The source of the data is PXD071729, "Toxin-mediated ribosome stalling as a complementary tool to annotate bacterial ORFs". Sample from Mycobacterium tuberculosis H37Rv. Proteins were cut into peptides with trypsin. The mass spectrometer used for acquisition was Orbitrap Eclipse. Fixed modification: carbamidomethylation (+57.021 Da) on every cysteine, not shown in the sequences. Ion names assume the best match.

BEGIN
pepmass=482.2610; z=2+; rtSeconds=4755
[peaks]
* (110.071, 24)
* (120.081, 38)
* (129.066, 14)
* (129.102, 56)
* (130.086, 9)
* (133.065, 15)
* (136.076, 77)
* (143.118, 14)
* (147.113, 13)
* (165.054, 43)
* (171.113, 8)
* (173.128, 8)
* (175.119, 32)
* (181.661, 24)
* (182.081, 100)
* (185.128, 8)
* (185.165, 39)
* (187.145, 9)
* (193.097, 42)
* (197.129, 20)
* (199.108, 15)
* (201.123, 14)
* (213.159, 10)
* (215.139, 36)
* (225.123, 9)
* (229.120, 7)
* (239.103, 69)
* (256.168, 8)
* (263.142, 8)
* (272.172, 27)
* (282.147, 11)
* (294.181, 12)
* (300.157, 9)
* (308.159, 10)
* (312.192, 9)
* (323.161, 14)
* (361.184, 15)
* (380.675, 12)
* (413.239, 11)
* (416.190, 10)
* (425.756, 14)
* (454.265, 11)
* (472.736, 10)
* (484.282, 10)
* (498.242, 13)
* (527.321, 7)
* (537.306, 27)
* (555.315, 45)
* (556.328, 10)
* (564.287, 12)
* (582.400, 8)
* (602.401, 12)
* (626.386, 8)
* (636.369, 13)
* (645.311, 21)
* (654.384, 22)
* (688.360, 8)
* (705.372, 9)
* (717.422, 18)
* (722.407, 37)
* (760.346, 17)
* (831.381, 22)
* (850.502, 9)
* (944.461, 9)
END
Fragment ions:
182.081	y1 +Y
239.103	y2 +G
199.108	b2 +TP
300.157	b3 +T
413.239	b4 +I
484.282	b5 +A
555.315	b6 +A
654.384	b7 +V
282.147	b3-H2O
537.306	b6-H2O
636.369	b7-H2O
171.113	a2
527.321	a6
626.386	a7
256.168	int(IAA)
294.181	int(PTI-H2O)
312.192	int(PTI)
454.265	int(PTIAA)
136.076	Y immonium
Sequence: TPTIAAVAGY
Confidence: 0.99
Modifications: none
Formula: C44H70N10O14
Explained intensity: 37%
Backbone bonds with an ion: 8 of 9
Protein's organism: Mycobacterium tuberculosis
Residues whose order the peaks leave open: T1-P2